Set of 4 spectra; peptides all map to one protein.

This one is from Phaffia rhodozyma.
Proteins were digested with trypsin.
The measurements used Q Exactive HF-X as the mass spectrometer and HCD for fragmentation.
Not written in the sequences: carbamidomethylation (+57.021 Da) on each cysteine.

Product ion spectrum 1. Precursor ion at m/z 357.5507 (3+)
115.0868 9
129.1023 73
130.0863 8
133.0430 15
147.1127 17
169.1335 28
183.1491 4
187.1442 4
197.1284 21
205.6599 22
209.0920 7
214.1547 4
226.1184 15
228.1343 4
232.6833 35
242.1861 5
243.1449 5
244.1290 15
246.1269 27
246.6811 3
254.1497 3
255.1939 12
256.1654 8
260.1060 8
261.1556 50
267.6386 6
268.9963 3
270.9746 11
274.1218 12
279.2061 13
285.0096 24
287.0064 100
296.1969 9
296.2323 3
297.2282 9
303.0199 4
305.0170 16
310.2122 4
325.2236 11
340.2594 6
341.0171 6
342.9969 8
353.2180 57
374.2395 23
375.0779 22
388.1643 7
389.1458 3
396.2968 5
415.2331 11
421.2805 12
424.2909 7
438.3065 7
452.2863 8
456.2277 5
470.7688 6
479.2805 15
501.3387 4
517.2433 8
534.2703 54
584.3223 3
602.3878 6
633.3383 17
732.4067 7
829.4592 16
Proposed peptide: IKPVVCINK 99%
Assignments: y1-18 at 129.1023, y1-17 at 130.0863, imm C(cam) at 133.0430, y1 at 147.1127, b2 at 242.1861, y2-18 at 243.1449, y2-17 at 244.1290, y2 at 261.1556, y4^2+ at 267.6386, PVV internal at 296.1969, KPV internal at 325.2236, y3 at 374.2395, CIN internal at 388.1643, y7^2+ at 415.2331, b4-17 at 421.2805, KPVV internal at 424.2909, b4 at 438.3065, PVVC internal at 456.2277, y8-17^2+ at 470.7688, y8^2+ at 479.2805, y4-17 at 517.2433, y4 at 534.2703, y5 at 633.3383, y6 at 732.4067, y7 at 829.4592

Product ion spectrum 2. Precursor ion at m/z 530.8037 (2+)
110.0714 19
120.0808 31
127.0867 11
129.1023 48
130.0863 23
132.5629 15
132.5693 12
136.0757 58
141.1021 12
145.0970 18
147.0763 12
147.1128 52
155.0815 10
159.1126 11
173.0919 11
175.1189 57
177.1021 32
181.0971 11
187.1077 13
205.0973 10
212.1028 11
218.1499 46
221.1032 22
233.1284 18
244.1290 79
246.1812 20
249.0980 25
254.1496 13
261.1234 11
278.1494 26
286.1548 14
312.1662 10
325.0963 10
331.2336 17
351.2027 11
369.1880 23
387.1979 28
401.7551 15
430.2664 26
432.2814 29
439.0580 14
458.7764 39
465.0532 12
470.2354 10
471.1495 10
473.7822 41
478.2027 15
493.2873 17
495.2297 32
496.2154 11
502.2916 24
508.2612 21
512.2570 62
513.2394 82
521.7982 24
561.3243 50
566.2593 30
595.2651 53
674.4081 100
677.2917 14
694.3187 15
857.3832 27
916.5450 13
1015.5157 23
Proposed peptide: GSK(gg)LETLAK 99%
Assignments: y1-18 at 129.1023, y1-17 at 130.0863, y1 at 147.1128, y2 at 218.1499, y3 at 331.2336, b3-18 at 369.1880, b3 at 387.1979, y4 at 432.2814, y7^2+ at 458.7764, y8-18^2+ at 493.2873, y8^2+ at 502.2916, parent-18^2+ at 521.7982, y5 at 561.3243, y6 at 674.4081, y7 at 916.5450
Probable second peptide in the scan: GFYQACSTK, charge 2, m/z 531.24; its peaks: b2 at 205.0973, b4 at 496.2154, y5 at 566.2593, y6 at 694.3187, y7 at 857.3832

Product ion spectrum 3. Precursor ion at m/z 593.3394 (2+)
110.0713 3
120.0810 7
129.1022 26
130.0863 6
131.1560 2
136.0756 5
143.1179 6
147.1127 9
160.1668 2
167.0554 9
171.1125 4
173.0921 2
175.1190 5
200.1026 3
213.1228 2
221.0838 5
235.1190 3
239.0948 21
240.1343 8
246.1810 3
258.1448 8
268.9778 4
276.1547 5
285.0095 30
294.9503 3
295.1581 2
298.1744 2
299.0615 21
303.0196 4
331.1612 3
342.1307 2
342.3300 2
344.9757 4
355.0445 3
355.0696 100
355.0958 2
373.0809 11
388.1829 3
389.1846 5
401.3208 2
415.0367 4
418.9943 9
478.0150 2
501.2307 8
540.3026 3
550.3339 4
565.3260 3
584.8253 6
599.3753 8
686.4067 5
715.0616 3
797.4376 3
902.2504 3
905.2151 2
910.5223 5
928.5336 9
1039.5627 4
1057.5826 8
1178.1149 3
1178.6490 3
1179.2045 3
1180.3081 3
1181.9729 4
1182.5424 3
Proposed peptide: KEEISPLLEK 99%
Assignments: y1-18 at 129.1022, y1-17 at 130.0863, y1 at 147.1127, b2-18 at 240.1343, b2 at 258.1448, y2 at 276.1547, parent-17^2+ at 584.8253, y5 at 599.3753, y6 at 686.4067, b7 at 797.4376, b8 at 910.5223, y8 at 928.5336, b9 at 1039.5627, y9 at 1057.5826

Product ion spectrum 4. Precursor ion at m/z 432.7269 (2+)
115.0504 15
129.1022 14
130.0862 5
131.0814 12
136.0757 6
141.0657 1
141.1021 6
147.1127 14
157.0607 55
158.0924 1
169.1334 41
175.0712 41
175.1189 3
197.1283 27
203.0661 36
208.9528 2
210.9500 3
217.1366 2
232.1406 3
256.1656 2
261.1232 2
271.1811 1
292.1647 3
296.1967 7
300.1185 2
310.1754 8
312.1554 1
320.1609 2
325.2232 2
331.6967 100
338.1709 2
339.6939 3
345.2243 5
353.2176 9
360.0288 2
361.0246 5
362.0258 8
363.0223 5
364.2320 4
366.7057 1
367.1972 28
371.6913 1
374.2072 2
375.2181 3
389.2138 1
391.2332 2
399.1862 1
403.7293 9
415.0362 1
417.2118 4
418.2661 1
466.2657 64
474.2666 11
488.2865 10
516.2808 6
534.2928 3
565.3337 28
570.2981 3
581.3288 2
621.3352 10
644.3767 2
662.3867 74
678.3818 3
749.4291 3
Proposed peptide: SDPVVGYK 99%
Assignments: y1-18 at 129.1022, y1-17 at 130.0862, imm Y at 136.0757, y1 at 147.1127, PV-28 internal at 169.1334, a2 at 175.0712, PV internal at 197.1283, b2 at 203.0661, VVG internal at 256.1656, y2-18 at 292.1647, PVV internal at 296.1967, b3 at 300.1185, y2 at 310.1754, DPV internal at 312.1554, VGY internal at 320.1609, y6^2+ at 331.6967, PVVG internal at 353.2176, y3 at 367.1972, y7^2+ at 389.2138, b4 at 399.1862, y4 at 466.2657, PVVGY internal at 516.2808, y5 at 565.3337, y6 at 662.3867

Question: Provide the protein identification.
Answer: Elongation factor 2 (A0A0F7SHF5).

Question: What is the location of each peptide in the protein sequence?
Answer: IKPVVCINK (143-151), KEEISPLLEK (285-294), SDPVVGYK (549-556), GSKLETLAK (804-812).

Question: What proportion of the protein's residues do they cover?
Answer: They cover 4% of the protein, 36 of its 834 residues.